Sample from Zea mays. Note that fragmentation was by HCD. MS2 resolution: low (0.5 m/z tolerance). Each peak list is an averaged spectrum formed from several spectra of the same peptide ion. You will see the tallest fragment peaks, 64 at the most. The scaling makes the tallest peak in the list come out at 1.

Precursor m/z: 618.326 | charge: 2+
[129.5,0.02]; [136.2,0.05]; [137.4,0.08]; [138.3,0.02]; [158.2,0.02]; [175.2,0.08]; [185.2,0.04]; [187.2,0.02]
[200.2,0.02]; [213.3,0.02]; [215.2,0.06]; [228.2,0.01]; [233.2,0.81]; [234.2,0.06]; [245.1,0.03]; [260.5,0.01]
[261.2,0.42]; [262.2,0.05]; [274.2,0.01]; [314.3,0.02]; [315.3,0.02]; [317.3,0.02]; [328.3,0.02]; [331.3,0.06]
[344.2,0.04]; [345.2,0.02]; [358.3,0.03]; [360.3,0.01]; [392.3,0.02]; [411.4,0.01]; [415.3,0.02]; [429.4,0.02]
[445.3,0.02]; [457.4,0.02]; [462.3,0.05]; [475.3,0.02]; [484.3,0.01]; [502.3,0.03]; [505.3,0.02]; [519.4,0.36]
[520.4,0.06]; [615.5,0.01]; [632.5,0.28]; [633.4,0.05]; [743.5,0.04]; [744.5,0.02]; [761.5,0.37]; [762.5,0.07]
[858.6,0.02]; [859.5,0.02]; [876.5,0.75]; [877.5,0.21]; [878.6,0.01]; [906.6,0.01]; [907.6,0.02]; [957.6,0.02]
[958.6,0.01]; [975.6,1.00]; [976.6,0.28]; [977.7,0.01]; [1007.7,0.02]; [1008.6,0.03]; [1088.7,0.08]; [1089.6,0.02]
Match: FLVDELGMGVR
Conf.: 99%
Alternatives: none
Molecular formula: C55H90N14O16S | Monoisotopic mass: 1234.6380 Da | Order taken from the database: none
Fragment assignments:
- 175.2: y1
- 233.2: a2
- 261.2: b2
- 274.2: y2
- 314.3: y3-NH3
- 331.3: y3
- 445.3: y4-NH3
- 457.4: b4-H2O
- 462.3: y4
- 502.3: y5-NH3
- 519.4: y5
- 520.4: y5 isotope
- 632.5: y6
- 633.4: y6 isotope
- 743.5: y7-H2O
- 744.5: y7-H2O isotope
- 761.5: y7
- 762.5: y7 isotope
- 858.6: y8-H2O
- 859.5: y8-NH3
- 876.5: y8
- 877.5: y8 isotope
- 975.6: y9
- 976.6: y9 isotope
- 1088.7: y10
- 1089.6: y10 isotope